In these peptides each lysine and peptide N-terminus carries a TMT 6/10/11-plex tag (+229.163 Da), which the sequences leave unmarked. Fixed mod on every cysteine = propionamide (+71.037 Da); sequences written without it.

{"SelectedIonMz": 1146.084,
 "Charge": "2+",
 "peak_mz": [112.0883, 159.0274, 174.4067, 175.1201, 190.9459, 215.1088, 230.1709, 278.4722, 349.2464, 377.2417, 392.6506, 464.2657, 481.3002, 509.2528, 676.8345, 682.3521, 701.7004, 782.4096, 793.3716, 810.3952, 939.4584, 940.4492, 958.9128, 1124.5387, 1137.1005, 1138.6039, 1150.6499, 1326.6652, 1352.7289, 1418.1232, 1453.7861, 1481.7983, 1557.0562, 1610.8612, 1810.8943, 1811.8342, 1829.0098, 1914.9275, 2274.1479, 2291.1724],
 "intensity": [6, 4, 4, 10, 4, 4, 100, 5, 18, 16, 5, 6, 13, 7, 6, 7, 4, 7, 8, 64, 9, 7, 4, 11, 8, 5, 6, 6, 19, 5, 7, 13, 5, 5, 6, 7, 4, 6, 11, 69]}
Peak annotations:
175.1201  y1
509.2528  y5
1352.7289  y11
1914.9275  y16
377.2417  b1
464.2657  b2
682.3521  b3
810.3952  b5
939.4584  b6
1124.5387  b8
1481.7983  b9
793.3716  y8-NH3
1150.6499  y9-NH3
1810.8943  y15-NH3
349.2464  a1
782.4096  a5
1137.1005  prec-H2O++
2291.1724  prec
112.0883  immonium R-NH3
230.1709  cleaved tag
Best candidate: FSW[Dioxidation]GAEGQKPGFGYGGR
ID confidence: 90%
PTMs: dioxidation on W3; Molecular formula: C99[13C]8H153N25[15N]2O29; Calculated mass: 2290.1537 Da; Intensity explained: 77%; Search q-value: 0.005; Neutral mass: 2290.153 Da; Residues the ladder does not order: G4-A5, G7-Q8, P10-F12, G13-G16

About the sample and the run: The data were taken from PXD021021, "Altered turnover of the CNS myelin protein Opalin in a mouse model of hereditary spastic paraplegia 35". Source species: Mus musculus. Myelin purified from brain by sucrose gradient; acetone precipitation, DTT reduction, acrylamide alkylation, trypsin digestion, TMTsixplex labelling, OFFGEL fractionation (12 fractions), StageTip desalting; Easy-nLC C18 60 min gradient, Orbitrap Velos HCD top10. Enzyme: trypsin. Run on LTQ Orbitrap Velos. Where isotope peaks gave a fragment's charge, it was converted to its singly charged m/z.